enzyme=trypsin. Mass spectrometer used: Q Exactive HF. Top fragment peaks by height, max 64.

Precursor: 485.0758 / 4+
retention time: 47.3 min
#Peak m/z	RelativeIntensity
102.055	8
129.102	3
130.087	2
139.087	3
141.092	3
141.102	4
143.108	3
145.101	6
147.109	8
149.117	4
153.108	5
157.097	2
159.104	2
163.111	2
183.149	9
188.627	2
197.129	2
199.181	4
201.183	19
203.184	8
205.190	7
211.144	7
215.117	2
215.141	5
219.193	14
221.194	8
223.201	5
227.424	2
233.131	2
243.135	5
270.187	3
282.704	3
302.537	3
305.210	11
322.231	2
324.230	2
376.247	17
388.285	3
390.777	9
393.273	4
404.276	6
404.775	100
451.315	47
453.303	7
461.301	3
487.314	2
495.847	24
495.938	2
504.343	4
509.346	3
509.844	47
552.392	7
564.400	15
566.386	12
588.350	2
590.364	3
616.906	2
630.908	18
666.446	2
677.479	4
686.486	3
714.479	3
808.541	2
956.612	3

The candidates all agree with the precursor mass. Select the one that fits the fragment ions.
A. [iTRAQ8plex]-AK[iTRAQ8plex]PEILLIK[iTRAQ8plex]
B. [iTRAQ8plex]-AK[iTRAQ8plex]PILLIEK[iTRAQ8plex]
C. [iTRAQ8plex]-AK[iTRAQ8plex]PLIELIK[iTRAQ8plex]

The answer is C, [iTRAQ8plex]-AK[iTRAQ8plex]PLIELIK[iTRAQ8plex]. The b and y ion matches total 9 for A, 7 for B and 11 for C.

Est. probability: 99%
Fragment matches: {"imm. E": 102.055, "int PL-28": 183.149, "int PL": 211.144, "int IE": 243.135, "y2^2": 282.704, "whole tag": 305.210, "b1": 376.247, "b2^2": 404.775, "y1": 451.315, "b3^2": 453.303, "b4^2": 509.844, "y2": 564.400, "b5^2": 566.386, "b6^2": 630.908, "y3": 677.479, "b2": 808.541}